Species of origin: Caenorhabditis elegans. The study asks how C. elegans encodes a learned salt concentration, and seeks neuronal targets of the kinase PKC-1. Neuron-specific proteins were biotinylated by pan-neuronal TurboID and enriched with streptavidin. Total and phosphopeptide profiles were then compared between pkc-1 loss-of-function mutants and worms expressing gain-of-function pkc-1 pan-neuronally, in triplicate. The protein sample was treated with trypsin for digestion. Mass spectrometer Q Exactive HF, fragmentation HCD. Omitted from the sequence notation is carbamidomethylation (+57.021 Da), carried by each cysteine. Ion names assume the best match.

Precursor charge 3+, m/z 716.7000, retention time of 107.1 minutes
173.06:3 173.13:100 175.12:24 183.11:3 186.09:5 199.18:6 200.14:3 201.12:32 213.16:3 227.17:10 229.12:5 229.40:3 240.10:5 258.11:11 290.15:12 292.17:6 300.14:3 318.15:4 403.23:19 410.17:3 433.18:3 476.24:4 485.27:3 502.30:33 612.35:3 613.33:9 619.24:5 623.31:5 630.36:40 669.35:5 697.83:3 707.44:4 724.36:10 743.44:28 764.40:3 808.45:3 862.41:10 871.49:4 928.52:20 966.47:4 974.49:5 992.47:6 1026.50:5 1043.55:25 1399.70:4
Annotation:
173.06 internal N[Deamidated]G
173.13 a2
175.12 y1
183.11 b2-H2O
186.09 internal GQ
201.12 b2
213.16 internal VL
229.12 internal VE
240.10 internal EQ-H2O
258.11 internal EQ
290.15 y2
292.17 internal YK
403.23 y3
485.27 y4-NH3
502.30 y4
612.35 y5-H2O
613.33 y5-NH3
630.36 y5
743.44 y6
871.49 y7
928.52 y8
974.49 y16(2+)
992.47 b8
1043.55 y9
1399.70 y12
What it could be:
- TVEQYKNELN[Deamidated]GQLQVLDR: 99%
Modifications: deamidation on N10 | Chemical formula: C92H150N26O33 | Backbone bonds with an ion: 12 of 17 | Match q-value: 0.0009 | From protein: Probable elongation factor 1-gamma (eef-1G, P54412) | Residues: 105-122